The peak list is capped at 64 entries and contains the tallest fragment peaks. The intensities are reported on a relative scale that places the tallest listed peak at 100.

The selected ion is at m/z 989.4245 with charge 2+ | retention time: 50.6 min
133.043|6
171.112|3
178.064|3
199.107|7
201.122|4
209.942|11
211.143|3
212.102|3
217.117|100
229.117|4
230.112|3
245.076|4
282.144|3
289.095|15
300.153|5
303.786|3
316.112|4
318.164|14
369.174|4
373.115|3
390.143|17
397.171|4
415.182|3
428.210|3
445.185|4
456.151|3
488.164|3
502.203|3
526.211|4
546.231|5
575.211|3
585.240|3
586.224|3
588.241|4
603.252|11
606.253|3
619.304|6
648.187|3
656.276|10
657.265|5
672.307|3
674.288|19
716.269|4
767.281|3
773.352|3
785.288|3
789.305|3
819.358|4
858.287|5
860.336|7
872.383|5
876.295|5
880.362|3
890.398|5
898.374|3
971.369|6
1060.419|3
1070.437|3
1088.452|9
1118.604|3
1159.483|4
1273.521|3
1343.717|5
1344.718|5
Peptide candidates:
  EVADEGDC[Carbamidomethyl]LVAGGVC[Carbamidomethyl]QTPT (prob. 99%)
Theoretical neutral mass: 1976.8456 Da
Share of listed intensity explained: 65%
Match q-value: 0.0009
Source protein: Betaine--homocysteine S-methyltransferase 1-like (LOC116294619, A0A6P8HSE7)
Position in protein: 103-121
Stretches of unproven order: E1-V2, E5-D7, L9-V10, C15-Q16, P18-T19
Peak identities: 217.117 = y2, 318.164 = y3, 606.253 = y5, 819.358 = y8, 890.398 = y9, 229.117 = b2, 300.153 = b3, 415.182 = b4, 716.269 = b7, 876.295 = b8, 1088.452 = b10, 1159.483 = b11, 1273.521 = b13, 199.107 = y2-H2O, 428.210 = y4-H2O, 588.241 = y5-H2O, 872.383 = y9-H2O, 282.144 = b3-H2O, 397.171 = b4-H2O, 526.211 = b5-H2O, 858.287 = b8-H2O, 971.369 = b9-H2O, 1070.437 = b10-H2O, 201.122 = a2, 171.112 = int(VA), 212.102 = int(QT-H2O), 230.112 = int(QT), 245.076 = int(DE), 289.095 = int(C[Carbamidomethyl]Q), 316.112 = int(ADE), 390.143 = int(C[Carbamidomethyl]QT), 445.185 = int(GVC[Carbamidomethyl]Q), 133.043 = C(cam) immonium

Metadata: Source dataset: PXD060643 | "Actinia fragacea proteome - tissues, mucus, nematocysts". Organism of origin: Actinia fragacea. Sample details: extract: SDT buffer protein extract, trypsin digest. Digested with trypsin. Data were collected with HCD fragmentation on Q Exactive HF.